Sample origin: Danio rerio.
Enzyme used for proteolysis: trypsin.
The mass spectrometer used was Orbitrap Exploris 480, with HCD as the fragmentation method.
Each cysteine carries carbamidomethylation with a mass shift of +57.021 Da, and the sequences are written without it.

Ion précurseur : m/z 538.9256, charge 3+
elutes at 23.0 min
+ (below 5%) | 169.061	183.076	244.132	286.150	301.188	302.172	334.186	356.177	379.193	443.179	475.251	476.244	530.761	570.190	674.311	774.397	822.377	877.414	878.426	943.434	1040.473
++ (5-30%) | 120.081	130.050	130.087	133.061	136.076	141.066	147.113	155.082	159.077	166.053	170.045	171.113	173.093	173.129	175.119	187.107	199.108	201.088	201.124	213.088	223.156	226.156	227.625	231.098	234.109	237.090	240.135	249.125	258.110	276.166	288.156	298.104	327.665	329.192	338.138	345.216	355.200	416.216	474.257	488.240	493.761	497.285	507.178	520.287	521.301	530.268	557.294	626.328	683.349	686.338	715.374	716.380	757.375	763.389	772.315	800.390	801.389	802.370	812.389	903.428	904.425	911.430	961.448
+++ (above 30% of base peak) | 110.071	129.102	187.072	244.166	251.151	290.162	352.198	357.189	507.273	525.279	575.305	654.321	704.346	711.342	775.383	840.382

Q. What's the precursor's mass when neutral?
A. Computed: 1613.755 Da. Method: (m/z − 1.00728) × 3.

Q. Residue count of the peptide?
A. 15 residues.

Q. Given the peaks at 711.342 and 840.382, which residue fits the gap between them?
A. The gap equals 129.040 and corresponds to glutamate (E), which has a residue mass of 129.043.

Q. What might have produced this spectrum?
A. REAPAEGEAETETPK
Confidence in the match: confident, 99%

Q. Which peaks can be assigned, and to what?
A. 129.102 (y1-H2O), 130.087 (y1-NH3), 147.113 (y1), 159.077 (int EG-CO), 169.061 (int EG-H2O), 171.113 (int TP-CO), 173.093 (int EA-CO), 183.076 (int EA-H2O), 187.072 (int EG), 199.108 (int TP), 201.088 (int EA), 213.088 (int ET-H2O), 226.156 (y2-H2O), 227.625 (b4^2), 231.098 (int ET), 240.135 (int APA), 244.166 (y2), 258.110 (int AEG), 286.150 (b2), 288.156 (y5^2), 327.665 (b6^2), 329.192 (a3), 345.216 (y3), 356.177 (b7^2), 357.189 (b3), 379.193 (y7-H2O^2), 474.257 (y4), 497.285 (a5), 507.273 (b5-H2O), 525.279 (b5), 557.294 (y5-H2O), 575.305 (y5), 626.328 (a6), 654.321 (b6), 683.349 (a7), 686.338 (y6-H2O), 704.346 (y6), 711.342 (b7), 757.375 (y7-H2O), 775.383 (y7), 812.389 (a8), 822.377 (b8-H2O), 840.382 (b8), 904.425 (y8), 911.430 (b9), 943.434 (y9-H2O), 961.448 (y9), 1040.473 (b10)

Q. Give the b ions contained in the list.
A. b2, b3, b4, b5, b6, b7, b8, b9 and b10.